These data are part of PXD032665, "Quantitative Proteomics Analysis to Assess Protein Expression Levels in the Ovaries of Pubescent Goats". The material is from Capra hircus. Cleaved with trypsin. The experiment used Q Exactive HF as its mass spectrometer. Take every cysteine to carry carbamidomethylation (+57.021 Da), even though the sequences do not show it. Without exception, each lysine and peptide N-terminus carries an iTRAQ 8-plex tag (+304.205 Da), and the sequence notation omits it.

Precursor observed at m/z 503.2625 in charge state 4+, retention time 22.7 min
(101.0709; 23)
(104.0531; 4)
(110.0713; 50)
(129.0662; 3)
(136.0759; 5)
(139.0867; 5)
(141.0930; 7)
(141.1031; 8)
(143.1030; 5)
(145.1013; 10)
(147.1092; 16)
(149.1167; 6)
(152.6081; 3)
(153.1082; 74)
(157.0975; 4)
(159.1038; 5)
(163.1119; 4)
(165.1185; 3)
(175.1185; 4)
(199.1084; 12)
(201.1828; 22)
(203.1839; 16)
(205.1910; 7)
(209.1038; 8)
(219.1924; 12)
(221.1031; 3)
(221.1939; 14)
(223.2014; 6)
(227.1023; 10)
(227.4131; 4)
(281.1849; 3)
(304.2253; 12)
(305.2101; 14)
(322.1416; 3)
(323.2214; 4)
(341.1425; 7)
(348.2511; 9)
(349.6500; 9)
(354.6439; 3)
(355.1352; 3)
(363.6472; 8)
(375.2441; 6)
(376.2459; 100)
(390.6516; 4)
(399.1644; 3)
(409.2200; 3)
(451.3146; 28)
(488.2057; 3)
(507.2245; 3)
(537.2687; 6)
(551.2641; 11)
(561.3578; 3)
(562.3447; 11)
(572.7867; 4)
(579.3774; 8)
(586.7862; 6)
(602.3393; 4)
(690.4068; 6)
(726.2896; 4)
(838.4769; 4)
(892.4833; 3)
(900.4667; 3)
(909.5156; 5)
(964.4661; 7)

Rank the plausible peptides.
APENTM[+15.9949]HAMQQK
Conf.: high, 99%

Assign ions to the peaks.
101.0709 -> immonium Q, 104.0531 -> immonium M, 110.0713 -> immonium H, 305.2101 -> whole tag, 341.1425 -> internal-PEN, 348.2511 -> a1, 376.2459 -> b1, 451.3146 -> y1, 551.2641 -> b7²⁺, 562.3447 -> y2-NH3, 579.3774 -> y2, 586.7862 -> b8²⁺, 602.3393 -> b3, 690.4068 -> y3-NH3, 838.4769 -> y4, 892.4833 -> y5-NH3, 900.4667 -> b6-CH4SO, 909.5156 -> y5, 964.4661 -> b6

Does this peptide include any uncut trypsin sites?
No.